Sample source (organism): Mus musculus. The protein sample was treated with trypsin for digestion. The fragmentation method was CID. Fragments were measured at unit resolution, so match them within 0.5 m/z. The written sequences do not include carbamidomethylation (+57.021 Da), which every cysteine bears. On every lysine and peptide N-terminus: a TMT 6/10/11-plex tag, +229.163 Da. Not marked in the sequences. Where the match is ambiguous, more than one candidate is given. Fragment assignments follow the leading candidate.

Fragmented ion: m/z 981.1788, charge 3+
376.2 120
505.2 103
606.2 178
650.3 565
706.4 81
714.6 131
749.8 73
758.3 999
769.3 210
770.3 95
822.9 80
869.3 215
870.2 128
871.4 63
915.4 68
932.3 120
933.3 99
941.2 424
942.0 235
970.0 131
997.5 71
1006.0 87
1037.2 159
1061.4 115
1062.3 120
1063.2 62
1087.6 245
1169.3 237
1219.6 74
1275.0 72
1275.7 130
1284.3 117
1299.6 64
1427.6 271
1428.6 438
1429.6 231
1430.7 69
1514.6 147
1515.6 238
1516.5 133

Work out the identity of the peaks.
[(376.2, "y1"), (505.2, "y2"), (606.2, "y3"), (650.3, "b10(2+)"), (714.6, "b11(2+)"), (758.3, "y10(2+)"), (769.3, "y4"), (770.3, "y4 isotope"), (822.9, "y11(2+)"), (869.3, "b6"), (870.2, "b6 isotope"), (932.3, "y5"), (941.2, "b15(2+)"), (1006.0, "b16(2+)"), (1037.2, "y15(2+)"), (1061.4, "y6"), (1427.6, "b11"), (1514.6, "y10")]

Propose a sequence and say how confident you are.
LLINADPFNAEPENLEYYTEK
Confidence in the match: very strong, 99%
Not ruled out: nothing close

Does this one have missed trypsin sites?
No missed sites.

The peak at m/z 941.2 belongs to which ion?
Peak at m/z 941.2, assigned b15(2+): the first 15 residues (LLINADPFNAEPENL), charge 2+.

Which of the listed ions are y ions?
y1, y2, y3, y4, y5, y6, y10, y11 and y15.